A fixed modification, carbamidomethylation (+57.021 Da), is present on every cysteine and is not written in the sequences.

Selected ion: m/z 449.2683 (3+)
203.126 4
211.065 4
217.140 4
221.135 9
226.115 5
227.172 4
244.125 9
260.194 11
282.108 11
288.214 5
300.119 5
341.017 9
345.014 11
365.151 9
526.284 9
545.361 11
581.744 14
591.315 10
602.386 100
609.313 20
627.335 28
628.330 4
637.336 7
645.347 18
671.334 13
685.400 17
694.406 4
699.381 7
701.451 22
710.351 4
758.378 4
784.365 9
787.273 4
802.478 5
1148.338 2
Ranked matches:
1) LIETSTVGSVVLK | 90%
Chemical formula: C60H108N14O20
Calculated mass: 1344.7864 Da
Precursor error: -2.5 ppm
Bond coverage: 5 of 12
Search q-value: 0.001
Observed mass: 1344.783 Da
Residues whose order the peaks leave open: E3-T6, S9-V11, L12-K13
Fragment assignments: 260.19 (y2 +LK) | 545.36 (y5 +SVV) | 602.39 (y6 +G) | 701.45 (y7 +V) | 227.17 (b2 +LI) | 645.35 (b6) | 526.28 (b5-18) | 627.34 (b6-18) | 226.12 (internal-VGS-18) | 244.13 (internal-VGS)

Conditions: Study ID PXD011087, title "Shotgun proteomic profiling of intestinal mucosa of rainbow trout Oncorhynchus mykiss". Sampled organism(s): Oncorhynchus mykiss. Rainbow trout were bath-exposed to Yersinia ruckeri biotype 1 (CSF007-82) or biotype 2 (A7959-11), or mock-exposed to sterile broth, and the posterior intestinal mucosa was sampled to profile proteome changes. Pools of three fish form three biological replicates per group; these runs are the information-dependent acquisition runs at 3 days post exposure. The sample: material: posterior intestinal mucosa; treatment: Yersinia ruckeri biotype 2 (A7959-11) bath exposure; time: 3 days post exposure; extract: FASP tryptic digest. Digestion enzyme: trypsin. The instrument used was TripleTOF 5600.